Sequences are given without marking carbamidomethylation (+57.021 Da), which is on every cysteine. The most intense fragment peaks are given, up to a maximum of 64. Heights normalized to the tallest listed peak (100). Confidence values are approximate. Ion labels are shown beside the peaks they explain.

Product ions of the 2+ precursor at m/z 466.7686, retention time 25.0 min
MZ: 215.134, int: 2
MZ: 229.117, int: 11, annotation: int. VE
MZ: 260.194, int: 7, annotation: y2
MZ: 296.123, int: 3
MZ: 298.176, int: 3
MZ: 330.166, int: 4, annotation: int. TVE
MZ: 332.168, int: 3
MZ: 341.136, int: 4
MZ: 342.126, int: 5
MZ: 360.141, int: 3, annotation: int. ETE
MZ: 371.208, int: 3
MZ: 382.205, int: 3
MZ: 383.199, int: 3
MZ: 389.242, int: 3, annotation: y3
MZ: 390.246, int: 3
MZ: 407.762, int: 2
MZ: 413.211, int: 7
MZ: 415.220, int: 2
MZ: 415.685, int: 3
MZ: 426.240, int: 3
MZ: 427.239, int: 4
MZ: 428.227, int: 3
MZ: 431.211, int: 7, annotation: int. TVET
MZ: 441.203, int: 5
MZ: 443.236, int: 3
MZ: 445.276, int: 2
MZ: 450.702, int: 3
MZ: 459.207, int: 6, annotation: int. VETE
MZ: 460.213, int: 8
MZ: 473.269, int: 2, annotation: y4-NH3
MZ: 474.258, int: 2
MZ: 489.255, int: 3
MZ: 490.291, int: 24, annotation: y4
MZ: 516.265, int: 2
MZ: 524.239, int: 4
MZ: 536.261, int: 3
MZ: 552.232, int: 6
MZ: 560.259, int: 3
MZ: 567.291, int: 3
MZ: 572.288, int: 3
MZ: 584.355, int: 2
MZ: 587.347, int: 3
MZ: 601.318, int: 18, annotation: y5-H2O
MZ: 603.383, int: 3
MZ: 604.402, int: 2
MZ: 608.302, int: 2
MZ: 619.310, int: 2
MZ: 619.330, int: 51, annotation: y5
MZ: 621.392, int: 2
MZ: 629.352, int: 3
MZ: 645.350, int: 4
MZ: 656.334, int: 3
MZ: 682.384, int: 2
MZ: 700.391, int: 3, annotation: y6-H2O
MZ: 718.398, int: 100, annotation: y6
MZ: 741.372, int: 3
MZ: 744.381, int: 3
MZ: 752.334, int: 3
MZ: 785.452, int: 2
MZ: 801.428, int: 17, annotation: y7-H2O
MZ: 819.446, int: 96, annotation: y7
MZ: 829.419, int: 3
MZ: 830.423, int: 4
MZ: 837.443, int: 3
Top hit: ITVETELK (99%)
Mods: none
Elemental formula: C41H73N9O15
Mass error: +0.0 ppm
Explained intensity: 69%
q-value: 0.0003
Protein match: Outer membrane protein assembly factor BamA (bamA, A0A0H3C9L0)
Location: 286-293
Protein's organism: Caulobacter vibrioides
Precursor neutral mass: 931.523 Da

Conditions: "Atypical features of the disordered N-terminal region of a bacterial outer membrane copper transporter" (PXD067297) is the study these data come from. Species sampled: Caulobacter vibrioides NA1000. The sample: strain: NA1000; medium: PYE. Proteins were cut into peptides with trypsin. Mass spectrometer used: timsTOF Pro.